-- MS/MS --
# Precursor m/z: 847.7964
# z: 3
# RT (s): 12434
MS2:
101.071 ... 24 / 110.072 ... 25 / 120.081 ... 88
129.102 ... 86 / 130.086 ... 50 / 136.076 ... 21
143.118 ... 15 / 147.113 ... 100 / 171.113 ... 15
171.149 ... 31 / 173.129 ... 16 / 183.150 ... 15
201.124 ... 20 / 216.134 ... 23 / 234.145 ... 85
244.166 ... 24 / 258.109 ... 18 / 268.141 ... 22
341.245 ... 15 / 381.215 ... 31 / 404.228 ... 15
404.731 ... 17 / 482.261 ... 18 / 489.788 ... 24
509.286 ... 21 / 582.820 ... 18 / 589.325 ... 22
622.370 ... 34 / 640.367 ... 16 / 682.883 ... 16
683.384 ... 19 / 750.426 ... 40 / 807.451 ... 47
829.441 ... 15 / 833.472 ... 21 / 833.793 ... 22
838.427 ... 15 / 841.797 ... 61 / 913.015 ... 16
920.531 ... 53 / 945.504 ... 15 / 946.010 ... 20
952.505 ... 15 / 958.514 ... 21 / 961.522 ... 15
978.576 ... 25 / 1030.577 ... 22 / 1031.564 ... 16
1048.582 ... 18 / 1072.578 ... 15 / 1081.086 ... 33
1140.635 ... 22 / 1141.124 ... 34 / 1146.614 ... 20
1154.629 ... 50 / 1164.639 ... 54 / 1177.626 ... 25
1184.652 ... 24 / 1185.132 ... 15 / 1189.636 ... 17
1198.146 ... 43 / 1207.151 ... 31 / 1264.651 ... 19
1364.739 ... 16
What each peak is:
147.113 y1
234.145 y2
381.215 y3
482.261 y4
404.731 y7++
978.576 y9
489.788 y9++
1164.639 y11
582.820 y11++
1364.739 y13
682.883 y13++
268.141 b2
509.286 b4
622.370 b5
750.426 b6
807.451 b7
404.228 b7++
920.531 b8
1048.582 b9
1177.626 b10
589.325 b10++
1264.651 b11
945.504 b17++
1030.577 b19++
1081.086 b20++
1154.629 b21++
1198.146 b22++
129.102 y1-H2O
130.086 y1-NH3
216.134 y2-H2O
1146.614 y11-H2O
1207.151 y22-NH3++
1031.564 b9-NH3
1072.578 b20-NH3++
1189.636 b22-NH3++
841.797 precursor-H2O+++
143.118 internal-GL-CO
171.113 internal-GL
173.129 internal-SL-CO
201.124 internal-SL
258.109 internal-QE
101.071 imm. Q
120.081 imm. F
683.384 y13++ isotope
946.010 b17++ isotope
Likeliest peptide: [Gln->pyro-Glu]-QRLQIQGLQESLGEGIRVATFSK [confident]
Modified residues: cyclisation to pyroglutamate on the N-terminus
Error: -1.5 ppm
Intensity explained: 79%
Protein: Glycine N-acyltransferase-like protein 1 (GLYATL1, Q969I3)
Order not fixed by the main ion series: Q1-R2, L3-Q4, G13-E14, G15-I16, V18-A19

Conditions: The sample was prepared from Homo sapiens. Sample conditions: method: Q Exactive, LC-MS/MS. The sample was digested using trypsin. The spectra were recorded with HCD fragmentation.